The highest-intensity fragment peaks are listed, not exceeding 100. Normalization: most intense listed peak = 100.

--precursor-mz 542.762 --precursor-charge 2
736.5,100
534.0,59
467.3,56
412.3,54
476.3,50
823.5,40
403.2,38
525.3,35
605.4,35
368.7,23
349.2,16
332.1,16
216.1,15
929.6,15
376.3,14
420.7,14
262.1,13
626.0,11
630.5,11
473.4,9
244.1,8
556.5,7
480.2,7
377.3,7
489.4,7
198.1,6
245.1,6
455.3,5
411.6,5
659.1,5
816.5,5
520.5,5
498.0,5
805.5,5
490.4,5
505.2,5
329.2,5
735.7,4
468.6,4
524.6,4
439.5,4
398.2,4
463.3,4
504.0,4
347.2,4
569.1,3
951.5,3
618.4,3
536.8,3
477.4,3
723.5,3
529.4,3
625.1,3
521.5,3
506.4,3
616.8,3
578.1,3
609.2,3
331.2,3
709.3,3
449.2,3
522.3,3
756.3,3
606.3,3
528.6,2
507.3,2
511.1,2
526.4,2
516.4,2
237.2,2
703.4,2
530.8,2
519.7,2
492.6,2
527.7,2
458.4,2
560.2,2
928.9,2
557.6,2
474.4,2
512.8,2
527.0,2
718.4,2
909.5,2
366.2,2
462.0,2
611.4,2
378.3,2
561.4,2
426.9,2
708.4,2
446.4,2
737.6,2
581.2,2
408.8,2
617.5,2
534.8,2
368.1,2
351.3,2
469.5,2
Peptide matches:
#1 [+229.1629]-VFEMSQD (very high, 99%)
Chemical formula: C44[13C]4H74N9[15N]O16S; Theoretical neutral mass: 1083.5110 Da; Organism: Homo sapiens; Order not fixed by the main ion series: none
Assignments: y2-H2O+ at 244.1, y2+ at 262.1, b1+ at 329.2, y3-H2O+ at 331.2, y3-NH3+ at 332.1, y3+ at 349.2, b2+ at 476.3, b2+ iso1 at 477.4, y4+ at 480.2, prec-H2O++ at 534.0, b3+ at 605.4, b3+ iso1 at 606.3, y5+ at 609.2, b4+ at 736.5, b4+ iso1 at 737.6, y6+ at 756.3, b5-H2O+ at 805.5, b5+ at 823.5, b6+ at 951.5

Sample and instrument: Sample origin: Homo sapiens. The sample: run type: fraction series; strain: Jurkat; material: cells; health: T-cell acute lymphoblastic leukemia cell line; time: 4 hours; tmt channels: vehicle (DMSO) x3, ALV1 1 µM, ALV2 1 µM; fraction: 22. The enzyme used for digestion was trypsin. For these measurements the instrument was Orbitrap Fusion Lumos and fragmentation was done by CID. Low-resolution MS/MS; allow 0.5 m/z on fragment masses.